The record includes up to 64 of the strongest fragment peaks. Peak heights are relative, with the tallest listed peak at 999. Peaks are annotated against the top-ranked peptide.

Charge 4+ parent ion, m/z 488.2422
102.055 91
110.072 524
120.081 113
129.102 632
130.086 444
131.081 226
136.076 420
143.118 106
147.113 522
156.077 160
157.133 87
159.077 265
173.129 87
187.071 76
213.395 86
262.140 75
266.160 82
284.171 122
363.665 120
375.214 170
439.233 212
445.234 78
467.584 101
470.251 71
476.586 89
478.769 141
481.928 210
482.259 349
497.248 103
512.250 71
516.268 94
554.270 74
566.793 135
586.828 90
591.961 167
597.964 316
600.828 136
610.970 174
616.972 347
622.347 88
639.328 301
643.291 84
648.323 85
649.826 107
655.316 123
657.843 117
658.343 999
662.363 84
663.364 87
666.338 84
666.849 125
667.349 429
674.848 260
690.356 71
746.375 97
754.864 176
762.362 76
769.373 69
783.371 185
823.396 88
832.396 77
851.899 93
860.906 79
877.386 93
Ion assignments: 147.113 y1 +K, 284.171 y2 +H, 516.268 y8++, 566.793 y9++ +T, 648.323 y10++ +Y, 597.964 y15+++, 616.972 y16+++ +G, 159.077 b2 +TG, 655.316 b7, 769.373 b14++, 129.102 y1-H2O, 130.086 y1-NH3, 266.160 y2-H2O, 131.081 a2, 497.248 PRAGD internal, 102.055 immonium E, 110.072 immonium H, 136.076 immonium Y
Suggested sequence: TGPRAGDYTYREGLEHK
Confidence: 0.99
Mods: none
Chemical formula: C84H128N26O28
Calculated monoisotopic mass: 1948.9391 Da
Explained intensity: 40%
Cleavages seen: 8 of 16
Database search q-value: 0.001
Order not fixed by the main ion series: P3-D7, Y10-L14

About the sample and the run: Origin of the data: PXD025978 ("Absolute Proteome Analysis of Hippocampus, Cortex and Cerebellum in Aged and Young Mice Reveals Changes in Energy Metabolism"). The sample is from Mus musculus. Digestion: trypsin. Instrument used: Q Exactive HF. Fragmentation used: HCD.